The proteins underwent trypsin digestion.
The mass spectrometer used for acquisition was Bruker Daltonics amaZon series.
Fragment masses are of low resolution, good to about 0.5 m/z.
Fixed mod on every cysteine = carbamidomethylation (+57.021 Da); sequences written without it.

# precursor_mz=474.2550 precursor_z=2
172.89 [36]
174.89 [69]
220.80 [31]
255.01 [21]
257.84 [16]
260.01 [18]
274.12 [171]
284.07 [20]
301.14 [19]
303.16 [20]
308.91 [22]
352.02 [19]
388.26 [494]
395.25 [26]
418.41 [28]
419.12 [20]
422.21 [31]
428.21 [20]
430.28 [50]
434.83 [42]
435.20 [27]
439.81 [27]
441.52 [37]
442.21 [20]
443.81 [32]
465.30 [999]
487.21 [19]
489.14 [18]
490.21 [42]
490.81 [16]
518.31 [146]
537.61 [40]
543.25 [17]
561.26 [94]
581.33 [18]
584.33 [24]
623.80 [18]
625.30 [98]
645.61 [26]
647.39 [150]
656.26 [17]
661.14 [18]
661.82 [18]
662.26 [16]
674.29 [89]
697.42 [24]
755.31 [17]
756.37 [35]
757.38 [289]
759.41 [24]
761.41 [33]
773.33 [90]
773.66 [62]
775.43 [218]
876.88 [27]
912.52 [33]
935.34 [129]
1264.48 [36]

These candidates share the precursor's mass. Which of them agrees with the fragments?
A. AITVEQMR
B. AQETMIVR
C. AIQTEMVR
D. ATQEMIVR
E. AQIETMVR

The answer is D. Match counts for b and y ions: 4 for A, 9 for B, 6 for C, 14 for D and 7 for E.

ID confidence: 99%
Marked peaks: p-H2O++ 465.30, y(6)++ 388.26, y(6)-H2O 757.38, y(6) 775.43, y(2) 274.12, y(5) 647.39, y(4) 518.31, b(5) 561.26, b(7) 773.33, b(6) 674.29, b(4) 430.28, b(7)-NH3 756.37, b(3)-NH3 284.07, b(3) 301.14, b(5)-H2O 543.25, b(6)-H2O 656.26